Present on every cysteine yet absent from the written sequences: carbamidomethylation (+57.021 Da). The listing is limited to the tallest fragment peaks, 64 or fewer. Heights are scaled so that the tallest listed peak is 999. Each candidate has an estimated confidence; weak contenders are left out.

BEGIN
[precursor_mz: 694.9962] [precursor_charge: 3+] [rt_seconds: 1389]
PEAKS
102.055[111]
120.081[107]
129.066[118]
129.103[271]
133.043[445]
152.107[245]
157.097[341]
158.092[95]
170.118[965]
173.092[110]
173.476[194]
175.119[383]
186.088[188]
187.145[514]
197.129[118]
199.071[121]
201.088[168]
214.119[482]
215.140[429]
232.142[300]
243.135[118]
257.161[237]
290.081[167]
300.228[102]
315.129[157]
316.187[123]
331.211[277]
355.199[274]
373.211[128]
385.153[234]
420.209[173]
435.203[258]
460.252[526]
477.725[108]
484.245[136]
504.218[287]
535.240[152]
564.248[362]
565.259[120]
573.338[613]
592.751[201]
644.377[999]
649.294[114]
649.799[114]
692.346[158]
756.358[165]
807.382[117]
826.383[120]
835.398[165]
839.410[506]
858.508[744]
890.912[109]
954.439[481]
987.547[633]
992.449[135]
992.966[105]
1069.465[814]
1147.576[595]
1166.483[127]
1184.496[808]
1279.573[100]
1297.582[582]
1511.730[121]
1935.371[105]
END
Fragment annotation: imm E at 102.055, imm F at 120.081, GA internal at 129.066, a2 at 129.103, b2 at 157.097, y1-NH3 at 158.092, AE-CO internal at 173.092, y1 at 175.119, GGA internal at 186.088, AE internal at 201.088, b3 at 214.119, GGAE internal at 315.129, TK[+86.0368] internal at 316.187, GTK[+86.0368]-H2O internal at 355.199, GTK[+86.0368] internal at 373.211, y6 2+ at 420.209, y3 at 435.203, y7 2+ at 477.725, y8 2+ at 535.240, y4 at 564.248, y9 2+ at 592.751, y10 2+ at 649.294, y10 2+ 13C at 649.799, y5 at 692.346, y11 2+ at 756.358, y13-H2O 2+ at 826.383, y13 2+ at 835.398, y6 at 839.410, y14-H2O 2+ at 890.912, y7 at 954.439, y17 2+ at 992.449, y8 at 1069.465, y9-H2O at 1166.483, y9 at 1184.496, y10-H2O at 1279.573, y10 at 1297.582, y11 at 1511.730
Shortlist:
#1 VGGAEGTK[+86.0368]LDDDFKEMER 90%
PTMs: hydroxyisobutyrylation on K8
Monoisotopic mass: 2081.9575 Da
Precursor mass error: +4.4 ppm
Explained intensity: 49%
Protein match: Endophilin-A1 (Sh3gl2, Q62420)
Location: 21-38
Protein's organism: Mus musculus
Neutral mass: 2081.967 Da

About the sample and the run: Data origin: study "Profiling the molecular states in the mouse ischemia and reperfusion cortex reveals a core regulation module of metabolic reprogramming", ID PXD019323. The sample was sourced from Mus musculus. The proteins were cleaved with trypsin. Mass spectrometer: Q Exactive Plus. Fragmentation method: HCD.